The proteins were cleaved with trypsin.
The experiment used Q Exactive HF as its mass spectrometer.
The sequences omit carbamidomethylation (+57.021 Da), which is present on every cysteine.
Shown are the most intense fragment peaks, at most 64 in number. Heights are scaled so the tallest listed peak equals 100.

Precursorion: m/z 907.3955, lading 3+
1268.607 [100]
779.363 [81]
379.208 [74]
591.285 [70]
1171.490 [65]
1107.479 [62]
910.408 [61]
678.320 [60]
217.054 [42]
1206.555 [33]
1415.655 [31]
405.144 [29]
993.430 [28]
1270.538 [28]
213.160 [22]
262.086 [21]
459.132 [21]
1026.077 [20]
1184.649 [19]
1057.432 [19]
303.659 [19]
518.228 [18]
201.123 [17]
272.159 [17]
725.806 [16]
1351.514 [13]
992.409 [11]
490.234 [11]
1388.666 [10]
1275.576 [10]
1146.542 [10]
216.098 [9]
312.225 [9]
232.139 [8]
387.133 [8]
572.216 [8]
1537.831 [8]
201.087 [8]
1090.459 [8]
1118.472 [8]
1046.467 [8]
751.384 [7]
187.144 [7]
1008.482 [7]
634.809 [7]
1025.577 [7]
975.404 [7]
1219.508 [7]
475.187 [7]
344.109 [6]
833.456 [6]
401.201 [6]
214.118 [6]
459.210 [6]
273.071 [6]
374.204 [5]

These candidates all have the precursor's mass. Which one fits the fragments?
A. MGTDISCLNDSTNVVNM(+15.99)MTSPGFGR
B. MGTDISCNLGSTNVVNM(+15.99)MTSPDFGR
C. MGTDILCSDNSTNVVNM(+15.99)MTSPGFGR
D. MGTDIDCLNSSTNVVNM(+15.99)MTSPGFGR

B fits best. Matching b and y ions: 5 for A, 12 for B, 4 for C and 4 for D.

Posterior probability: 0.98
What each peak is:
y2+ 232.139
y3+ 379.208
y5+ 591.285
y6+ 678.320
y7+ 779.363
y8+ 910.408
y9+ 1057.432
y10+ 1171.490
y11+ 1270.538
b4+ 405.144
b5+ 518.228
b9+ 992.409
y10-CH4SO+ 1107.479
y11-CH4SO+ 1206.555
b4-H2O+ 387.133
b9-NH3+ 975.404
b11-H2O+ 1118.472
b12-H2O+ 1219.508
a5+ 490.234
internal IS 201.123
internal NV 214.118
internal TN 216.098
internal NM(+15.99) 262.086